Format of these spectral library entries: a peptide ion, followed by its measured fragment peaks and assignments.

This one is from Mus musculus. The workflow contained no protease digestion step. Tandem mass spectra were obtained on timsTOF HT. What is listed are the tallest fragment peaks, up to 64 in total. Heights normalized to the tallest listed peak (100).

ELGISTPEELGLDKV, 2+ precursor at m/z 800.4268
300.160	13	b3
361.209	17	y3
367.238	36	?
385.248	23	a4
395.231	17	b4-H2O
413.239	19	b4
482.262	11	b5-H2O
503.322	11	?
531.315	33	y5
601.374	19	?
644.401	14	y6
695.523	11	?
711.766	11	?
715.359	11	?
731.392	11	?
733.732	12	?
744.819	13	?
754.364	17	?
757.817	12	?
761.683	13	?
763.497	17	?
771.477	55	?
771.993	16	?
773.434	11	y7
780.270	11	?
780.424	13	?
782.773	12	?
784.480	16	?
789.063	12	?
791.421	11	prec-H2O²⁺
791.496	24	?
793.451	14	?
793.491	43	?
802.221	11	?
827.882	11	?
828.123	12	?
828.415	13	?
834.083	11	?
837.840	13	?
853.953	15	?
861.331	11	?
866.199	11	?
870.362	11	?
874.232	12	?
878.522	12	?
883.098	10	?
902.478	14	y8
903.174	13	?
903.376	10	?
909.874	12	?
915.706	12	?
917.664	11	?
923.431	11	?
937.390	11	?
940.538	11	?
942.434	11	?
945.764	11	?
969.978	12	?
999.533	100	y9
1053.692	11	?
1100.583	70	y10
1187.619	53	y11
1188.624	83	?
1219.334	11	?
Estimated confidence: high